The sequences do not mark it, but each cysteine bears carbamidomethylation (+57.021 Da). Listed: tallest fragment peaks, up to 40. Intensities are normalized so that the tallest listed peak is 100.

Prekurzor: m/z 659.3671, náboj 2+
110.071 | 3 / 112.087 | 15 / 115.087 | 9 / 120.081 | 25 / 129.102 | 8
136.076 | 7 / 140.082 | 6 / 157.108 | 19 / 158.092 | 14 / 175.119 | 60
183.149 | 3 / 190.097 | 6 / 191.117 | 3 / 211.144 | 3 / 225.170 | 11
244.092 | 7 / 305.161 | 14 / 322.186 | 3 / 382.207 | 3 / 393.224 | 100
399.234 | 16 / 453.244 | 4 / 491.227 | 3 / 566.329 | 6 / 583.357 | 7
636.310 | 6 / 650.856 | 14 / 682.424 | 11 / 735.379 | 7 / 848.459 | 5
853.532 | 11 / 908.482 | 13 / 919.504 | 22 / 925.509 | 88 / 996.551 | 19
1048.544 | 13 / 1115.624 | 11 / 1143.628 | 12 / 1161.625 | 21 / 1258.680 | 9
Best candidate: RIEALVGADAFR (confidence 0.99)
PTMs: none | Theoretical neutral mass: 1316.7201 Da | Matched intensity: 87% | Cleavages seen: 9 of 11 | From protein: Alanine--tRNA ligase (alaS, A0AAD3X4U3) | Neutral mass: 1316.720 Da | Stretches of unproven order: G7-D9
Explained peaks: 112.09 imm. R-NH3, 120.08 imm. F, 157.11 y1-H2O, 158.09 y1-NH3, 175.12 y1, 244.09 int(GAD), 305.16 y2-NH3, 322.19 y2, 382.21 b3-NH3, 393.22 y3, 399.23 b3, 453.24 b4-NH3, 491.23 y4-NH3, 566.33 b5-NH3, 583.36 b5, 636.31 y6, 650.86 parent-NH3²⁺, 682.42 b6, 735.38 y7, 848.46 y8, 908.48 b9-NH3, 919.50 y9, 925.51 b9, 996.55 b10, 1048.54 y10, 1115.62 a11, 1143.63 b11, 1161.63 y11

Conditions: Sample origin: Microbacterium sp. Experimental condition: strain: HG3. The proteins had been digested by trypsin. Mass spectrometer used: Q Exactive HF.